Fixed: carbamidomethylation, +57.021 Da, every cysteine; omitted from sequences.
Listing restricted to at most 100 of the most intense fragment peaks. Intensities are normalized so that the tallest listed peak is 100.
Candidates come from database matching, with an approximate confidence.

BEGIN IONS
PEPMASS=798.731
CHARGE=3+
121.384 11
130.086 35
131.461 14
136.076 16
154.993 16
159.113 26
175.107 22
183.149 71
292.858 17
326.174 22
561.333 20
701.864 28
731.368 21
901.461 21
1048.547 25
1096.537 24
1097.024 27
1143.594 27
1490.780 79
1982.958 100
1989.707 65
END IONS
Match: TTPLDSMGTPHILEHTVLCGSK
Certainty: 0.60
Measured neutral mass: 2393.171 Da
Peak assignments: 130.086 is y1-NH3, 175.107 is a2, 731.368 is y20 3+, 901.461 is y8, 1096.537 is y20 2+, 1143.594 is y10, 1490.780 is y13

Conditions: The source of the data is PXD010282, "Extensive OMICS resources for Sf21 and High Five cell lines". Species listed for the study: Spodoptera frugiperda and Trichoplusia ni. The peptides result from digestion with trypsin. Fragments with a clear isotope pattern were recalculated as singly charged ions.